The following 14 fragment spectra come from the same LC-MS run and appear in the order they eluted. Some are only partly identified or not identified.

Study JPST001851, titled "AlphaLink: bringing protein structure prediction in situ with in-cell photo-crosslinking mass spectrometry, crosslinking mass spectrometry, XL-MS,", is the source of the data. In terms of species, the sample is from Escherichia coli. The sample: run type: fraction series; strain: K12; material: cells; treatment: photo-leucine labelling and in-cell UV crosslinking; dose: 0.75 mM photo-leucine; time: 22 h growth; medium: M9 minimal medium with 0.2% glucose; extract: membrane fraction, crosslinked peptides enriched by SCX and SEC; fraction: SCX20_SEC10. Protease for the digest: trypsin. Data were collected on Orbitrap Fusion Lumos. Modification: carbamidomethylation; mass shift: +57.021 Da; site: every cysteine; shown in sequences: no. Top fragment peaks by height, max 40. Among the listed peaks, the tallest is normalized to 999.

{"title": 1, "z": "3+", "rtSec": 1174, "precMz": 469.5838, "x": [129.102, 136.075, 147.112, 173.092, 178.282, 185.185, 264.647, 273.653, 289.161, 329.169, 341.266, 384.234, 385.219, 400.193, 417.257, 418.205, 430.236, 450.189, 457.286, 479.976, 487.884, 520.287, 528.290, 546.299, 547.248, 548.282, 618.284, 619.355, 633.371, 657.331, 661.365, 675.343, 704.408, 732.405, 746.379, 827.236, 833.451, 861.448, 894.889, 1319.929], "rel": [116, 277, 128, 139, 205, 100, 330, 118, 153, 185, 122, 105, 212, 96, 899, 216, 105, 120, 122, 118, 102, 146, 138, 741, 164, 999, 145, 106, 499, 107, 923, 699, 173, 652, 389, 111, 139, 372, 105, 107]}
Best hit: ERVYLAEEGGRK
How sure: near certain
Not ruled out: -
Intensity explained: 79%
From protein: Protease 7 (ompT, P58603)
Protein positions: 47-58
Observed mass: 1405.730 Da
Explained peaks: y1-H2O (129.102), imm. Y (136.075), y1 (147.112), y5-H2O^2 (264.647), y5^2 (273.653), y6-H2O^2 (329.169), b3 (385.219), int EGGR (400.193), y4 (417.257), y8^2 (430.236), a4 (520.287), y5-H2O (528.290), y5 (546.299), b4 (548.282), a5 (633.371), y6-H2O (657.331), b5 (661.365), y6 (675.343), a6 (704.408), b6 (732.405), y7 (746.379), a7 (833.451), b7 (861.448)

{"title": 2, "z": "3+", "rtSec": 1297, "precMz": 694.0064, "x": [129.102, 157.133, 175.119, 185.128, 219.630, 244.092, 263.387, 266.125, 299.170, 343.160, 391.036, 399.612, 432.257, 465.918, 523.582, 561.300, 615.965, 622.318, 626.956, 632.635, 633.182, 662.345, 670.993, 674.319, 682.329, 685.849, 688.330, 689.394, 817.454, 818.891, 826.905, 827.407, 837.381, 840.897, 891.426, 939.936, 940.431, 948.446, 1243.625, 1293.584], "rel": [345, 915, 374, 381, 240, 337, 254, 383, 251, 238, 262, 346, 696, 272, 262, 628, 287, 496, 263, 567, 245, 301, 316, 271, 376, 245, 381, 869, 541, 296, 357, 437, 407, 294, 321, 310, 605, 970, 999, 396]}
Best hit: ALNEGSHQPDDVQKEAVSR
How sure: near certain
Not ruled out: -
Intensity explained: 68%
From protein: Cell division protein ZapE (zapE, P64613)
Protein positions: 13-31
Observed mass: 2078.997 Da
Explained peaks: a2 (157.133), y1 (175.119), b2 (185.128), int NE (244.092), int HQ (266.125), b3 (299.170), int DVQ (343.160), y4 (432.257), y5 (561.300), y11^2 (622.318), y17^3 (632.635), prec-NH3^3 (688.330), y6 (689.394), y7 (817.454), y15^2 (826.905), y15^2 13C (827.407), b8 (837.381), y16^2 (891.426), y17-NH3^2 (939.936), y17-NH3^2 13C (940.431), y17^2 (948.446), y11 (1243.625)

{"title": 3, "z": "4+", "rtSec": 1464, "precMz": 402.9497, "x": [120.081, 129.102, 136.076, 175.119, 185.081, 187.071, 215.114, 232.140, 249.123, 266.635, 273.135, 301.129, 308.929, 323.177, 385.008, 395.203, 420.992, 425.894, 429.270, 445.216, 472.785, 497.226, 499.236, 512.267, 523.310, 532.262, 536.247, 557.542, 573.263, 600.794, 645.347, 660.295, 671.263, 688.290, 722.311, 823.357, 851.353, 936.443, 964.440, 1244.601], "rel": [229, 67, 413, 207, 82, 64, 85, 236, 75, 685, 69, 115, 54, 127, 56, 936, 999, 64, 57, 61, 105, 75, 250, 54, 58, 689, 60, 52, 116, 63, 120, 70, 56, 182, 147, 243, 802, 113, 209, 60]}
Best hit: IYDRETGEIHYGR
How sure: near certain
Not ruled out: -
Intensity explained: 54%
From protein: 2,3,4,5-tetrahydropyridine-2,6-dicarboxylate N-succinyltransferase (dapD, P0A9D8)
Protein positions: 214-226
Observed mass: 1607.770 Da
Explained peaks: imm. Y (136.076), y1 (175.119), int GE (187.071), y2-NH3 (215.114), y2 (232.140), y4^2 (266.635), int HY-CO (273.135), int HY (301.129), y5^2 (323.177), y3 (395.203), y12^3 (499.236), y4 (532.262), y10-NH3^2 (600.794), y5 (645.347), b5-NH3 (660.295), a8 (936.443), b8 (964.440)

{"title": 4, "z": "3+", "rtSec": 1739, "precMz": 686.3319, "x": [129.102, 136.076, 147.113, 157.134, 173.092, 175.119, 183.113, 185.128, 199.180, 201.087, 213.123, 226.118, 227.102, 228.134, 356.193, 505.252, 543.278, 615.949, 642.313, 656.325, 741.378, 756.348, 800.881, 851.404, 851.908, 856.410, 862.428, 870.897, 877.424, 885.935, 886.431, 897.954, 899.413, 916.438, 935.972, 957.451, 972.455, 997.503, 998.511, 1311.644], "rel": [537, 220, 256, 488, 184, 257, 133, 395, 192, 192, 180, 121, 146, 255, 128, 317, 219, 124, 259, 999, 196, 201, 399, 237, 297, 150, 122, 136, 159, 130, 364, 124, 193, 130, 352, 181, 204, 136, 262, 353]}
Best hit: INQTSAMPEKTDVHWSGR
How sure: near certain
Not ruled out: -
Intensity explained: 44%
From protein: tRNA-dihydrouridine(20/20a) synthase (dusA, Q8X5V6)
Protein positions: 10-27
Observed mass: 2055.974 Da
Explained peaks: y1 (175.119), int PE (227.102), b2 (228.134), b3 (356.193), y4 (505.252), y9^2 (543.278), y5 (642.313), y11^2 (656.325), y6 (741.378), y14^2 (800.881), y15^2 (851.404), y15^2 13C (851.908), y7 (856.410), y8 (957.451), y11 (1311.644)

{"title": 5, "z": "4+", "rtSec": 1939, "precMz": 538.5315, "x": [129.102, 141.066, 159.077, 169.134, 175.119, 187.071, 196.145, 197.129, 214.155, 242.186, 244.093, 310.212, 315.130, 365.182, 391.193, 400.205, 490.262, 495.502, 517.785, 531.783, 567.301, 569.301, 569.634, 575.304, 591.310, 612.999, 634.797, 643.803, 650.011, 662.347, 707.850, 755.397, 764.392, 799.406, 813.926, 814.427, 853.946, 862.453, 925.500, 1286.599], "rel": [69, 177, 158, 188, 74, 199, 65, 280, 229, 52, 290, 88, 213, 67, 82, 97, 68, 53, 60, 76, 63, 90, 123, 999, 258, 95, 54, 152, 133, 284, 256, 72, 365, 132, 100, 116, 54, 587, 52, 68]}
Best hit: ADQIPVLKEETQHATVSER
How sure: near certain
Not ruled out: -
Intensity explained: 80%
From protein: Tail-specific protease (prc, P23865)
Protein positions: 29-47
Observed mass: 2150.097 Da
Explained peaks: a2 (159.077), int PV-CO (169.134), y1 (175.119), b2 (187.071), int PV (197.129), int LK (242.186), int DQ (244.093), int IPV (310.212), b3 (315.130), y3 (391.193), y7^2 (400.205), y4 (490.262), y15^3 (575.304), y5 (591.310), y16^3 (612.999), y11-H2O^2 (634.797), y11^2 (643.803), y6 (662.347), y12^2 (707.850), y13^2 (764.392), y7 (799.406), y14^2 (813.926), y14^2 13C (814.427), y15-NH3^2 (853.946), y15^2 (862.453), y11 (1286.599)

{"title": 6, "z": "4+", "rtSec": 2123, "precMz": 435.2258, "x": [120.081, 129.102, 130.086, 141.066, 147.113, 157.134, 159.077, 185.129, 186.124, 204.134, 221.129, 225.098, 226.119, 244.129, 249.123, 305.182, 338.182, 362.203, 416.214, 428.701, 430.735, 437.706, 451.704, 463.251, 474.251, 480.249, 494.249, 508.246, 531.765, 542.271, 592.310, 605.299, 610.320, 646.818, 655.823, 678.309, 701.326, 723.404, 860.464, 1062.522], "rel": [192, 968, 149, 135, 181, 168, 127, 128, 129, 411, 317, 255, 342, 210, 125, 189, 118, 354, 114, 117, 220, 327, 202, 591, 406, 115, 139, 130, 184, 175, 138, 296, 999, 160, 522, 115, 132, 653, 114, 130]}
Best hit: IADKTFDSHLFTGTGK
How sure: near certain
Not ruled out: -
Intensity explained: 87%
From protein: Thiazole synthase (thiG, P58263)
Protein positions: 4-19
Observed mass: 1736.874 Da
Explained peaks: imm. F (120.081), y1-H2O (129.102), y1-NH3 (130.086), int TG-H2O (141.066), y1 (147.113), a2 (157.134), int TG (159.077), b2 (185.129), y2-H2O (186.124), y2 (204.134), int TF-CO (221.129), int SH (225.098), int DK (244.129), int TF (249.123), y3 (305.182), int SHL (338.182), y4 (362.203), int ADKT (416.214), y8^2 (430.735), y5 (463.251), y9^2 (474.251), y13^3 (480.249), b9^2 (508.246), y10^2 (531.765), y15^3 (542.271), y6-H2O (592.310), y11^2 (605.299), y6 (610.320), y12-H2O^2 (646.818), y12^2 (655.823), y7 (723.404), y8 (860.464), y10 (1062.522)

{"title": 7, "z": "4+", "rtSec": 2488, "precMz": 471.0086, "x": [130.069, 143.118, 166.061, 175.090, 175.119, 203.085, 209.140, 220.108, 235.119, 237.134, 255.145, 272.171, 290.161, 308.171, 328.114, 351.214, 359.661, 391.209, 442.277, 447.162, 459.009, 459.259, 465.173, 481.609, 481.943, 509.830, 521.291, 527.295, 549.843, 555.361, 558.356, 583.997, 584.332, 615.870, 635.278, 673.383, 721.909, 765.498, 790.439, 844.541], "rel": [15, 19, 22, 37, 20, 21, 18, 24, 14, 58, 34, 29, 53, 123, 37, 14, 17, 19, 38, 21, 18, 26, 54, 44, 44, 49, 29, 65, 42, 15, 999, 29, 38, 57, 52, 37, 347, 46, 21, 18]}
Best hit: MAVHPDDPPRPILGLPR
How sure: near certain
Not ruled out: -
Intensity explained: 88%
From protein: Mannonate dehydratase (uxuA, Q8XEG9)
Protein positions: 230-246
Observed mass: 1880.005 Da
Explained peaks: a2 (175.090), y1 (175.119), b2 (203.085), int VH-CO (209.140), b4^2 (220.108), int HP (235.119), int VH (237.134), y2-NH3 (255.145), y2 (272.171), int AVH (308.171), int PDD (328.114), int PPR (351.214), y4 (442.277), int HPDD (465.173), y13^3 (481.609), y13^3 13C (481.943), y9^2 (509.830), y14^3 (527.295), y10-NH3^2 (549.843), y5 (555.361), y10^2 (558.356), y16^3 (583.997), y16^3 13C (584.332), y11^2 (615.870), y12^2 (673.383), y13^2 (721.909), y7 (765.498), y14^2 (790.439)

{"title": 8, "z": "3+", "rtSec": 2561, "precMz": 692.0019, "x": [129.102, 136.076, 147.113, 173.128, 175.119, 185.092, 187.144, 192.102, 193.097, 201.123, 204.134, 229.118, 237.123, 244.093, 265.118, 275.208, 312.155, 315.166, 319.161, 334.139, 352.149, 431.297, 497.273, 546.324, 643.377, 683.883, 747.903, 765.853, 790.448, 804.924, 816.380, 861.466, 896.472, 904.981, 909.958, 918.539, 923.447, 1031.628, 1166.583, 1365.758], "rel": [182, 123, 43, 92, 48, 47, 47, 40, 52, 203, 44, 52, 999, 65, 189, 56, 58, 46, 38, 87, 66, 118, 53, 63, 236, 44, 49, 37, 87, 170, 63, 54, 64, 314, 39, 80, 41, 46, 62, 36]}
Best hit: DITLTSTCEHHFVTIDGK
How sure: very likely
Not ruled out: -
Intensity explained: 18%
From protein: GTP cyclohydrolase 1 (folE, P0A6T7)
Protein positions: 104-121
Observed mass: 2072.984 Da
Explained peaks: y1-H2O (129.102), y1 (147.113), a2 (201.123), y2 (204.134), b2 (229.118), b3-H2O (312.155), y3 (319.161), y13^2 (765.853), y14^2 (816.380), y16^2 (923.447)

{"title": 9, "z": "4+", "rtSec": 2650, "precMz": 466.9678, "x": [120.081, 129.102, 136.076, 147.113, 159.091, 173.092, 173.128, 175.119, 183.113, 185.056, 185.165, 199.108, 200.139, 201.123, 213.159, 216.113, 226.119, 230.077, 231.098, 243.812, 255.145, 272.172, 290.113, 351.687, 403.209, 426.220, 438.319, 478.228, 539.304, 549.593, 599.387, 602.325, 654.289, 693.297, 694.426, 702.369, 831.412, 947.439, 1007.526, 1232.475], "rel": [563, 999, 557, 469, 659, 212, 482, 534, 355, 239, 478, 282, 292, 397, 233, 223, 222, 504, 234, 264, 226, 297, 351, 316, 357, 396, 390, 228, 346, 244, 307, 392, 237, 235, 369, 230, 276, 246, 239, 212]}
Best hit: SDNLKTEMDEYIRNH
How sure: very likely
Not ruled out: -
Intensity explained: 18%
From protein: PTS system glucose-specific EIICB component (ptsG, P69788)
Protein positions: 463-477
Observed mass: 1863.842 Da
Explained peaks: imm. Y (136.076), b2-H2O (185.056), y5^2 (351.687), y3 (426.220), y4 (539.304), y10^2 (654.289), y5 (702.369), y6 (831.412)

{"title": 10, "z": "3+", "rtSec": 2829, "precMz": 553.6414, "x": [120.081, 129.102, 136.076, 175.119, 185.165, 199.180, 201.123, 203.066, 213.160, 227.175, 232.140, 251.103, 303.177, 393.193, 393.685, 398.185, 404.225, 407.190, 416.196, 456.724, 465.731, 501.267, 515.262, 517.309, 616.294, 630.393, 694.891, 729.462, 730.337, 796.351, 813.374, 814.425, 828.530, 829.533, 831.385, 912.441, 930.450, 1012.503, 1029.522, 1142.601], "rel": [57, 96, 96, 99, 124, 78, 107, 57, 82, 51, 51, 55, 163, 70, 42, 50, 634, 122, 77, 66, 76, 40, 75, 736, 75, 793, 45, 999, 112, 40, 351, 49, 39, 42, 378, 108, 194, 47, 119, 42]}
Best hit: DSGKLDNTVVIITAGR
How sure: near certain
Not ruled out: -
Intensity explained: 91%
From protein: Inner membrane protein YejM (yejM, P0AD29)
Protein positions: 436-451
Observed mass: 1657.902 Da
Explained peaks: y1 (175.119), int VI-CO (185.165), int II-CO (199.180), int TV (201.123), b2 (203.066), int VI (213.160), int II (227.175), y2 (232.140), y3 (303.177), y4 (404.225), b8-H2O^2 (407.190), b8^2 (416.196), b9-H2O^2 (456.724), b9^2 (465.731), b5 (501.267), b10^2 (515.262), y5 (517.309), b6 (616.294), y6 (630.393), y7 (729.462), b7 (730.337), b8-H2O (813.374), y8 (828.530), y8 13C (829.533), b8 (831.385), b9-H2O (912.441), b9 (930.450), b10-NH3 (1012.503), b10 (1029.522), b11 (1142.601)

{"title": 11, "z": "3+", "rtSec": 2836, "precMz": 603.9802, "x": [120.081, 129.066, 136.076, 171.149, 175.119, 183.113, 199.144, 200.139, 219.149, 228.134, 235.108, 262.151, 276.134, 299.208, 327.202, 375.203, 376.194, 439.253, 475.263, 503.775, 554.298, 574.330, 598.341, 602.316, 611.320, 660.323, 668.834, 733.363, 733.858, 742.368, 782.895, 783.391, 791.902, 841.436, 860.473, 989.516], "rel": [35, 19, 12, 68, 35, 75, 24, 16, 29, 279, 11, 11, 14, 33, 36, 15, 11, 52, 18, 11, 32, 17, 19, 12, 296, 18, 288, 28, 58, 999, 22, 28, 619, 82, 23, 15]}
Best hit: GAVVFDNTEFRVVNSR
How sure: near certain
Not ruled out: -
Intensity explained: 95%
From protein: Putative acyl-CoA thioester hydrolase YbhC (ybhC, P46130)
Protein positions: 291-306
Observed mass: 1808.919 Da
Explained peaks: imm. F (120.081), b2 (129.066), int VV-CO (171.149), y1 (175.119), int VV (199.144), a3 (200.139), b3 (228.134), y2 (262.151), a4 (299.208), b4 (327.202), y3 (376.194), y7^2 (439.253), y4 (475.263), y8^2 (503.775), y9^2 (554.298), y5 (574.330), y10-H2O^2 (602.316), y10^2 (611.320), y11-NH3^2 (660.323), y11^2 (668.834), y12-H2O^2 (733.363), y12-NH3^2 (733.858), y12^2 (742.368), y13-H2O^2 (782.895), y13-NH3^2 (783.391), y13^2 (791.902), y14^2 (841.436), y7-NH3 (860.473), y8-NH3 (989.516)

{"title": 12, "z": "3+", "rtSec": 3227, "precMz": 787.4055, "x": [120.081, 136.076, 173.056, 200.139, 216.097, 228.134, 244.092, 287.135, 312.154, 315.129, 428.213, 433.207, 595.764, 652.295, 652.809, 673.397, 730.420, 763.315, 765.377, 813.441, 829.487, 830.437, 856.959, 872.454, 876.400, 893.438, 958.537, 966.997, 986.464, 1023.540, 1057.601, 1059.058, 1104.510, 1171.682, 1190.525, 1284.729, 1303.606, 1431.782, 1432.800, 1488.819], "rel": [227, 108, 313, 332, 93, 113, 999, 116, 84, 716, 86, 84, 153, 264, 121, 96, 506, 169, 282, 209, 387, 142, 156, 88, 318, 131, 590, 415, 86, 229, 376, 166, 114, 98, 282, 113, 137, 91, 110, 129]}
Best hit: DGAALGYSHGFNIVEVGEQIRK
How sure: near certain
Not ruled out: -
Intensity explained: 77%
From protein: Ketol-acid reductoisomerase (NADP(+)) (ilvC, P58256)
Protein positions: 124-145
Observed mass: 2359.195 Da
Explained peaks: imm. F (120.081), imm. Y (136.076), b2 (173.056), y3-NH3^2 (200.139), a3 (216.097), int NI (228.134), b3 (244.092), a4 (287.135), b4 (315.129), b5 (428.213), b12^2 (595.764), y5 (673.397), y6 (730.420), y14^2 (813.441), y7 (829.487), y15^2 (856.959), y8 (958.537), y17^2 (966.997), y18^2 (1023.540), y9 (1057.601), y19^2 (1059.058), b12 (1190.525), y11 (1284.729), b13 (1303.606), y12 (1431.782), y13 (1488.819)

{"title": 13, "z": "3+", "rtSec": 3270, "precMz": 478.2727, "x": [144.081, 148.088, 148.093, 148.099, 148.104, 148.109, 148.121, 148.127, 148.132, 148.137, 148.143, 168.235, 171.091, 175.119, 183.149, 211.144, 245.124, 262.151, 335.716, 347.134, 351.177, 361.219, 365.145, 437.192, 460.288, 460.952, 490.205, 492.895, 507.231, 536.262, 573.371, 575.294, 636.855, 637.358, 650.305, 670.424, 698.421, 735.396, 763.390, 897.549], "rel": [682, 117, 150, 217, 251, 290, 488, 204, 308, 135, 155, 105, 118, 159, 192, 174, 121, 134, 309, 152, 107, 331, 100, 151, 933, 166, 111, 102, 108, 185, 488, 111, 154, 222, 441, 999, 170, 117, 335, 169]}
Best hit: RRFLPNLHSHR
How sure: likely
Not ruled out: -
Observed mass: 1431.796 Da
Explained peaks: b2-H2O^2 (148.104), y1 (175.119), b5^2 (335.716), b3 (460.288), y4 (536.262), b4 (573.371), b5 (670.424), y6 (763.390), b7 (897.549)

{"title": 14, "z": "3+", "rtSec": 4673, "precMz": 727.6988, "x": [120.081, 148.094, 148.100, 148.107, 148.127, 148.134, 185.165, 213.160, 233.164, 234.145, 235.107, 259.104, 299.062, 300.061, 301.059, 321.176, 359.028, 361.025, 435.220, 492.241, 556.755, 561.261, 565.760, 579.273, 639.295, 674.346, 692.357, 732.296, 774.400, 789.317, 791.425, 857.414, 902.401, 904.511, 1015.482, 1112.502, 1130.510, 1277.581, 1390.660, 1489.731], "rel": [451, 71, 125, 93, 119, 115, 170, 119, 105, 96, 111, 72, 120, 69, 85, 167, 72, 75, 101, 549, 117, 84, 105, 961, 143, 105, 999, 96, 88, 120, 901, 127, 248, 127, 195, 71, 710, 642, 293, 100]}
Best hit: DGTSFSHGLIDFIVLSGNSSK
How sure: near certain
Not ruled out: -
Intensity explained: 87%
From protein: PTS system glucose-specific EIICB component (ptsG, P69788)
Protein positions: 333-353
Observed mass: 2180.075 Da
Explained peaks: imm. F (120.081), int IV-CO (185.165), int IV (213.160), y2 (234.145), int SF (235.107), int SGN (259.104), y3 (321.176), y4 (435.220), y5 (492.241), b11-H2O^2 (556.755), y6-H2O (561.261), b11^2 (565.760), y6 (579.273), b12^2 (639.295), y7-H2O (674.346), y7 (692.357), b7 (732.296), y8-NH3 (774.400), b8 (789.317), y8 (791.425), b9 (902.401), y9 (904.511), b10 (1015.482), b11-H2O (1112.502), b11 (1130.510), b12 (1277.581), b13 (1390.660), b14 (1489.731)